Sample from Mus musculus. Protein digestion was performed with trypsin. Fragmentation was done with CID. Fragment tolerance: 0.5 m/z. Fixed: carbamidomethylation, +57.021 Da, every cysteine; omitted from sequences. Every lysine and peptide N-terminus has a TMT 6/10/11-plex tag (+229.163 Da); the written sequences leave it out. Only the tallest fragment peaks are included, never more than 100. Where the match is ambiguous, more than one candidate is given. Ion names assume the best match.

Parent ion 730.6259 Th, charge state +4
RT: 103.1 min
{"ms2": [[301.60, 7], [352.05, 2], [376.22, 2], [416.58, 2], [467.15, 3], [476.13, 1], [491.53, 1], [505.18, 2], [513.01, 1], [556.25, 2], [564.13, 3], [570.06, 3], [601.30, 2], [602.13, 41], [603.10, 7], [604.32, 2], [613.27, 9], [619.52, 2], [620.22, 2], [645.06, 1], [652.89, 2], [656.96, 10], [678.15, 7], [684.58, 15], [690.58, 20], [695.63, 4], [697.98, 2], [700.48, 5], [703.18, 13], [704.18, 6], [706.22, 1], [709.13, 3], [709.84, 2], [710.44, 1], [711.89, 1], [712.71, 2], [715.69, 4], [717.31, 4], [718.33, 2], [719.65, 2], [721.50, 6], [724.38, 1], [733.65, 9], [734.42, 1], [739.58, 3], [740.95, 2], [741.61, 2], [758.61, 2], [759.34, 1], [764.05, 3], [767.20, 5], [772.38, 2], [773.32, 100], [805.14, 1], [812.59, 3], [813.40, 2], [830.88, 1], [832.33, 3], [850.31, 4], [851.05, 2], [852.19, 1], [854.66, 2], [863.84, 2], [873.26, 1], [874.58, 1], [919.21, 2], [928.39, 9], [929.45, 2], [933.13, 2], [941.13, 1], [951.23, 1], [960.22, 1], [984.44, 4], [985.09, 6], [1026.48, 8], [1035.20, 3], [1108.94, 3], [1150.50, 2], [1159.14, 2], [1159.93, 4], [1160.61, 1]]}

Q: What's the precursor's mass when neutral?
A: 2918.474 Da [(m/z − 1.00728) × 4].

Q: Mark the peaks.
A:
376.22  y(1)
505.18  y(2)
602.13  y(3)
703.18  y(4)
850.31  y(5)
684.58  b(11) 2+
928.39  b(16) 2+
1108.94  b(19) 2+
1026.48  b(18)-H2O 2+ or y(17) 2+
603.10  y(3) 13C
704.18  y(4) 13C

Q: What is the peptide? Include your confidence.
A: DLCGGHLEGAEIGSTEITFTPEK, 99%